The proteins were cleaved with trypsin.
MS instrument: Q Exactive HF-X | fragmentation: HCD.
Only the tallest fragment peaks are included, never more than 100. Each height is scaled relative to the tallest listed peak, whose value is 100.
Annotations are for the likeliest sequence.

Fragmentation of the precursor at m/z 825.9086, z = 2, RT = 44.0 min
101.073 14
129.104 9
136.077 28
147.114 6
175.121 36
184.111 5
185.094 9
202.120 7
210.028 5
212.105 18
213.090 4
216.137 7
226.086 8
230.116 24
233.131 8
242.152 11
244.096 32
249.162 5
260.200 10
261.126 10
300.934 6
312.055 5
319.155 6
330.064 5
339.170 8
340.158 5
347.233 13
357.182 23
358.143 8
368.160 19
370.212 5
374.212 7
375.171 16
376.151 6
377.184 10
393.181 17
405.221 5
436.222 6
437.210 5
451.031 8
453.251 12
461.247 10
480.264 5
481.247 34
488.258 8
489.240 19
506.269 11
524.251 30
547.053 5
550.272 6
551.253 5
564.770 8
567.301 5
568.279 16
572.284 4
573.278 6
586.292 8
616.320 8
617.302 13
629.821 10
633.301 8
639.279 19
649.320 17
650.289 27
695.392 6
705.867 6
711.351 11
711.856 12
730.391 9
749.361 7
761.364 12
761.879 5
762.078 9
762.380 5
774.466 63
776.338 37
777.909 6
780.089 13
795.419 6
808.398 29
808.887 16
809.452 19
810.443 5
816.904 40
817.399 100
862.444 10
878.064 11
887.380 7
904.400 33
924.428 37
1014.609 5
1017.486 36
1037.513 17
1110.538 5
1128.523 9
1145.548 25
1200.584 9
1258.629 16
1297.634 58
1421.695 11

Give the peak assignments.
mz,ion
175.121,y1
377.184,y3
524.251,y4
639.279,y5
776.338,y6
904.400,y7
1017.486,y8
1145.548,y9
573.278,y9++
1258.629,y10
629.821,y10++
1421.695,y11
711.351,y11++
761.879,y12++
230.116,b2
393.181,b3
506.269,b4
887.380,y7-NH3
1128.523,y9-NH3
564.770,y9-NH3++
212.105,b2-H2O
213.090,b2-NH3
375.171,b3-H2O
376.151,b3-NH3
488.258,b4-H2O
489.240,b4-NH3
616.320,b5-H2O
617.302,b5-NH3
730.391,b6-NH3
1110.538,b9-NH3
101.073,a1
202.120,a2
816.904,precursor-H2O++
817.399,precursor-NH3++
242.152,int LQ
370.212,int QLQ
405.221,int YLQ
136.077,imm Y
711.856,y11++ M+1
762.380,y12++ M+1

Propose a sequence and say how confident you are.
QTYLQLQHDFSDR
How sure: very strong
Alternatives: none

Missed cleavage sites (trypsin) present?
None.